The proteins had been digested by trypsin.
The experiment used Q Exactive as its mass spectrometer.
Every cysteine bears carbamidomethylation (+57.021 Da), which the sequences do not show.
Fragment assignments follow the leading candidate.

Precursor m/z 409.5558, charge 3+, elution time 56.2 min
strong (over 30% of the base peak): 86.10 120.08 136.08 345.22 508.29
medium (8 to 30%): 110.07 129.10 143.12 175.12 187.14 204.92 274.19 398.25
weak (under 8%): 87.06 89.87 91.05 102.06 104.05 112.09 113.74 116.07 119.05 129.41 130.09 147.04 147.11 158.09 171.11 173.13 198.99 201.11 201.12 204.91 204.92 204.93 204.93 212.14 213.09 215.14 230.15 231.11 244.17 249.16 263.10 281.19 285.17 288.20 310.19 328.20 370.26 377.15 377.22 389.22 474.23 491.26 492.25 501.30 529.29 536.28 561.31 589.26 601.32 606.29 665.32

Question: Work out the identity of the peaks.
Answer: 136.08 immonium Y | 86.10 immonium L/I | 345.22 y3 | 508.29 y4 | 120.08 immonium F | 175.12 y1 | 143.12 internal GI-CO | 158.09 y1-NH3 | 263.10 internal FD | 377.15 internal FDN | 171.11 internal GI | 230.15 b2 | 377.22 b3 | 606.29 b5 | 112.09 immonium R-NH3 | 589.26 b5-NH3 | 87.06 immonium N | 288.20 y2 | 491.26 y4-NH3 | 212.14 b2-H2O | 492.25 b4 | 328.20 y3-NH3 | 474.23 b4-H2O

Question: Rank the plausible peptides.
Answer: TKFDNLYGIR, very high

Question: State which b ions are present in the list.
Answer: b2, b3, b4 and b5.